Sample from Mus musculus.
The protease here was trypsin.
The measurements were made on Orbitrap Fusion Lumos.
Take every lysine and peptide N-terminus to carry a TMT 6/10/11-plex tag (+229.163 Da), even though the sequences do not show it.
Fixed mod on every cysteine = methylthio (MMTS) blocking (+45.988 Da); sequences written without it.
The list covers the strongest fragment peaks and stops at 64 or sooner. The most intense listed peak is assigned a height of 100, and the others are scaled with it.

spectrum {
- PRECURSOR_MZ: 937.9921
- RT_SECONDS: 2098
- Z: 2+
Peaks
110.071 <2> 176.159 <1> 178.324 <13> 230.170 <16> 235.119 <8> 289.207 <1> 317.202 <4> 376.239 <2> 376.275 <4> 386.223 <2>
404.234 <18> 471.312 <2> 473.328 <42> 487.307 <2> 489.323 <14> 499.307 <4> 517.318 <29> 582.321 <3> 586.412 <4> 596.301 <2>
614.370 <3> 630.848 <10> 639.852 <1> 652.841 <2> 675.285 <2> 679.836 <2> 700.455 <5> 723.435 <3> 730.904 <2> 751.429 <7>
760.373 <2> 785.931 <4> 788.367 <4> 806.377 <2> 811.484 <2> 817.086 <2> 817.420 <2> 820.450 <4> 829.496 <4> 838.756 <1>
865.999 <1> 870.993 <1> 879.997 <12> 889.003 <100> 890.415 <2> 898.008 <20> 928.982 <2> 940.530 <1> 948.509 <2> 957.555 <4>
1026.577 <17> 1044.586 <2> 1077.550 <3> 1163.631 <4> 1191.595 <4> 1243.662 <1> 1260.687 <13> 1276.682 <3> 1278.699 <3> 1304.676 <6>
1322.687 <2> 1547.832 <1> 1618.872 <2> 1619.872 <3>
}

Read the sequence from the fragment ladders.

Precursor (2+) at m/z 937.9921: neutral mass 1873.970 Da.

y ions, from the C-terminus, starting at water plus a proton (19.018):
y1 376.275: +357.257 = K(+229.16)
y2 473.328: +97.053 = P
y3 586.412: +113.084 = L/I
y4 700.455: +114.043 = N
y5 829.496: +129.041 = E
y6 957.555: +128.059 = Q
Gap between the last y ion and the whole peptide (MH+): 917.42 = a gap, left open

Reading from the N-terminal end, the b series starts at a proton (1.007):
b1 317.202: +316.195 = S with the terminal +229.16
b2 404.234: +87.032 = S
b3 517.318: +113.084 = L/I
b4 614.370: +97.052 = P
b5 751.429: +137.059 = H

b 751.429 plus y 957.555 differs from the neutral mass plus two protons by 167.00 = S(+79.97)

This spectrum was matched to SSLPHS[+79.9663]QENLPK, which has a computed mass of 1873.970 Da. The steps do not tell L from I, so the letters chosen there are not shown by the ladders.

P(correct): 99%
Peak identities:
mz,ion
376.275,y1+
473.328,y2+
586.412,y3+
700.455,y4+
829.496,y5+
957.555,y6+
679.836,y9++
317.202,b1+
404.234,b2+
517.318,b3+
614.370,b4+
751.429,b5+
811.484,y5-H2O+
940.530,y6-NH3+
1026.577,y7-H3PO4+
1163.631,y8-H3PO4+
582.321,y8-H3PO4++
1260.687,y9-H3PO4+
630.848,y9-H3PO4++
730.904,y11-H3PO4++
386.223,b2-H2O+
499.307,b3-H2O+
820.450,b6-H3PO4+
948.509,b7-H3PO4+
1077.550,b8-H3PO4+
1191.595,b9-H3PO4+
596.301,b9-H3PO4++
1304.676,b10-H3PO4+
652.841,b10-H3PO4++
289.207,a1+
376.239,a2+
489.323,a3+
723.435,a5+
889.003,precursor-H3PO4++
928.982,precursor-H2O++
235.119,internal PH
110.071,immonium H
230.170,whole tag